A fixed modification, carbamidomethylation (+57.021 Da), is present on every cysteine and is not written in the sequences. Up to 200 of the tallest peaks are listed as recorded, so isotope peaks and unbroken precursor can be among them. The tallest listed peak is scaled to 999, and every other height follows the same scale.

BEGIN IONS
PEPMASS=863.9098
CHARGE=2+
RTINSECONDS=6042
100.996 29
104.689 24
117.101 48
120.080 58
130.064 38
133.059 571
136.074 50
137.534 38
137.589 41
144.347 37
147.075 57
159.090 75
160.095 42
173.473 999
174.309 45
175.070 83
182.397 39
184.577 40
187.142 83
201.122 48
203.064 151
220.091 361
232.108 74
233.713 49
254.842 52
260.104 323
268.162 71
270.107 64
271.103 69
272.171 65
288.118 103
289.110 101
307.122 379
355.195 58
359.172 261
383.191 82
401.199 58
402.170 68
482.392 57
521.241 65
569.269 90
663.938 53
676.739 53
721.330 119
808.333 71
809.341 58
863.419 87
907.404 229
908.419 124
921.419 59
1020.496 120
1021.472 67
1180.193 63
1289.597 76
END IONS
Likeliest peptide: VCVFSQWLADTISSN
Chance of being right: 99%
Other possibilities: none
Mods: only the fixed ones | Formula: C76H115N19O25S | Calculated mass: 1725.8032 Da | Error: +1.1 ppm | Source protein: trypsin (ROHU_005031, A0A498LRA4) | Species: Labeo rohita | Stretches of unproven order: V1-C2, F4-Q6, A9-I12
Assigned peaks: 133.059 [y1]; 307.122 [y3]; 220.091 [y2]; 260.104 [b2]; 359.172 [b3]; 907.404 [b7]; 203.064 [y2-NH3]; 1020.496 [b8]; 721.330 [b6]; 288.118 [int ADT]; 289.110 [y3-H2O]; 175.070 [int SS]; 1289.597 [b11-H2O]; 159.090 [immonium W]; 232.108 [a2]; 270.107 [int ADT-H2O]; 401.199 [int LADT]; 120.080 [immonium F]; 147.075 [int SS-CO]; 201.122 [int IS]

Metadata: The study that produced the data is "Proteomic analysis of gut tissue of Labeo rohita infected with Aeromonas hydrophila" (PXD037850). organism=Labeo rohita. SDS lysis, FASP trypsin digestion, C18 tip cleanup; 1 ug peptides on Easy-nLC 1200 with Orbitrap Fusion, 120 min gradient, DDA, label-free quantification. Conditions of this sample: material: intestine tissue; treatment: vehicle (PBS injection); time: 48 hours post infection. For digestion, trypsin was used. Mass spectrometer Orbitrap Fusion, fragmentation HCD.